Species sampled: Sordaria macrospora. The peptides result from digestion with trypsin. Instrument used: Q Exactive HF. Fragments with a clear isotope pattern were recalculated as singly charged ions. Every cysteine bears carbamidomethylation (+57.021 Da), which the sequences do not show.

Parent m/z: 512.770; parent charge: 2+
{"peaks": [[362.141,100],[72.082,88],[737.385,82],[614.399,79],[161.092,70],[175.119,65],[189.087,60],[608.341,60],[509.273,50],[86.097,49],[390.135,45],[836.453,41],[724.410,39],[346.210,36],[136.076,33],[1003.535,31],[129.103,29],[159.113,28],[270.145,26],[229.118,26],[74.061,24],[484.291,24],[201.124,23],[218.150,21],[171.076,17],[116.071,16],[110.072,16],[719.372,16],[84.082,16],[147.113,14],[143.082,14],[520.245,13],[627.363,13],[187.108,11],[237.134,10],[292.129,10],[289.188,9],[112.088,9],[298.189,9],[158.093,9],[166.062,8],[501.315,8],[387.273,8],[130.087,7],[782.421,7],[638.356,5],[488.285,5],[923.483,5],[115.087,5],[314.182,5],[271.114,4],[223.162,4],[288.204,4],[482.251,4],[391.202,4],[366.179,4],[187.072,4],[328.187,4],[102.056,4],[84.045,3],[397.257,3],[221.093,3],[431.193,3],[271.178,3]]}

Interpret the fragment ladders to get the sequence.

The precursor at m/z 512.770, charge 2+, has a neutral mass of 1023.525 Da.

y series, C-terminal end first, starting from the mass of water plus a proton (19.018):
y1 147.113: +128.095 = K
y2 218.150: +71.037 = A
y3 289.188: +71.038 = A
y4 346.210: +57.022 = G
y5 509.273: +163.063 = Y
y6 608.341: +99.068 = V
y7 737.385: +129.044 = E
y8 836.453: +99.068 = V
y9 923.483: +87.030 = S
Between the last y ion and the whole peptide (MH+): 101.05 = T

The peptide comes out as TSVEVYGAAK, calculated mass 1023.524 Da.

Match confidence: 0.99
What each peak is: V immonium 72.082, a1 74.061, E-H2O immonium 84.045, K-NH3 immonium 84.082, E immonium 102.056, internal AA-CO 115.087, y1-H2O 129.103, y1-NH3 130.087, Y immonium 136.076, internal AA 143.082, y1 147.113, internal SV-CO 159.113, a2 161.092, b2-H2O 171.076, internal SV 187.108, b2 189.087, y2-NH3 201.124, y2 218.150, internal YG 221.093, internal VE 229.118, b3-H2O 270.145, y3-H2O 271.178, y3 289.188, internal YGA 292.129, internal VEV 328.187, y4 346.210, y5 509.273, y6 608.341, y7-H2O 719.372, y7 737.385, y8 836.453, y9 923.483